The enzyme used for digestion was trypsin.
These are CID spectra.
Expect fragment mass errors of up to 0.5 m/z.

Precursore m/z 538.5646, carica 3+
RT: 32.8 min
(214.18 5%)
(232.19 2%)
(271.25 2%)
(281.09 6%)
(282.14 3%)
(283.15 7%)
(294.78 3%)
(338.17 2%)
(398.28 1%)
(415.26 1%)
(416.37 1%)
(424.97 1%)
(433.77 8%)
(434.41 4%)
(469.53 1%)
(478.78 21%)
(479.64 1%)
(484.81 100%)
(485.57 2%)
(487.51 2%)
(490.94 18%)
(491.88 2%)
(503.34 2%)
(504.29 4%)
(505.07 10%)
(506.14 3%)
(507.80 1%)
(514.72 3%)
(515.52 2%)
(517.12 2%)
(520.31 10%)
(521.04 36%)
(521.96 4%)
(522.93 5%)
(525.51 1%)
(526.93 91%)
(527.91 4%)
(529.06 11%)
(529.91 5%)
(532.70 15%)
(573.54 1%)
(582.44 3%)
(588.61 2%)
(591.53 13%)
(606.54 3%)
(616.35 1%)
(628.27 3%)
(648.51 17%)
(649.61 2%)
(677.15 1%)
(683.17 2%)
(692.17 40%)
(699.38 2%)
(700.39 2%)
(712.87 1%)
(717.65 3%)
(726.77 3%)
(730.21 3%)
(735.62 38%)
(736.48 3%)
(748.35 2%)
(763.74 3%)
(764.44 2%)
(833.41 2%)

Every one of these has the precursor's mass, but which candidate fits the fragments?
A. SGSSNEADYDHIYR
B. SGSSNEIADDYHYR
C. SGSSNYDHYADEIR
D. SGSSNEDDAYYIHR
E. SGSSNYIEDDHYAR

Candidate A: SGSSNEADYDHIYR. Matched b and y fragment ions: 14 for A, 9 for B, 9 for C, 12 for D and 6 for E.

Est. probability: 0.99
Interpreted peaks: y8²⁺ = 526.93, y11²⁺ = 692.17, y12²⁺ = 735.62, y12³⁺ or y7²⁺ = 490.94, y10²⁺ = 648.51, p-H2O³⁺ = 532.70, y9²⁺ = 591.53, y6²⁺ = 433.77, b3-H2O = 214.18, y13²⁺ = 763.74